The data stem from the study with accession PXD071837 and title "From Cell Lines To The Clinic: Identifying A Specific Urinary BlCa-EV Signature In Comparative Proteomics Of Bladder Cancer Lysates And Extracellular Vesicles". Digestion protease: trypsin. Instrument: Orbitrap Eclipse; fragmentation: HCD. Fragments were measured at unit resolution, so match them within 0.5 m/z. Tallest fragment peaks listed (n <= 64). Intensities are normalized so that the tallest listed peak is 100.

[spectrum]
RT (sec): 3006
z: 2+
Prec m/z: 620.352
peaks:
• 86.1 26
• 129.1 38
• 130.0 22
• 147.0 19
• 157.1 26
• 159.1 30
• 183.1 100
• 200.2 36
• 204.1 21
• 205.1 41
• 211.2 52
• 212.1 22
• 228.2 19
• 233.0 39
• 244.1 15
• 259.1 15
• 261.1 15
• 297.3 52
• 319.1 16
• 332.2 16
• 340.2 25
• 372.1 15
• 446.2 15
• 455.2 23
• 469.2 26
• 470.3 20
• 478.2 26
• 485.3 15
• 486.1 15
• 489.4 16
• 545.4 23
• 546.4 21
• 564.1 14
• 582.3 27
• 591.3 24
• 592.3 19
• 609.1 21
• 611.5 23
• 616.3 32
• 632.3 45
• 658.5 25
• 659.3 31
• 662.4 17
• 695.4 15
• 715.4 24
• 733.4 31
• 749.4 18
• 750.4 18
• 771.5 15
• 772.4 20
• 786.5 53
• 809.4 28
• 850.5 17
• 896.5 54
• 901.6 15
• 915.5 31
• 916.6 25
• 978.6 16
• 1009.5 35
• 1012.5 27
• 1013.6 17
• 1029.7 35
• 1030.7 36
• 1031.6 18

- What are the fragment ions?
  183.1 [a2], 211.2 [b2], 129.1 [y1-H2O], 1029.7 [y9], 1012.5 [y9-NH3], 582.3 [b5], 86.1 [L/I immonium], 469.2 [b4], 658.5 [y6], 340.2 [b3], 545.4 [y5], 611.5 [precursor-H2O²⁺], 204.1 [y2], 147.0 [y1], 1013.6 [y9-NH3 iso1], 446.2 [y4], 695.4 [b6], 771.5 [y7]

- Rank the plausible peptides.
  PIEEIIVQNGK
P(correct): 0.90

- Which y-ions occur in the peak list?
  y1, y2, y4, y5, y6, y7 and y9.

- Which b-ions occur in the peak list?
  b2, b3, b4, b5 and b6.

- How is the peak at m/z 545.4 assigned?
  mz=545.4; ion=y5; description=the last 5 residues (VQNGK), charge 1+

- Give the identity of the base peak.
  The annotation at m/z 183.1 is a2, which stands for the first 2 residues (PI), charge 1+, minus CO.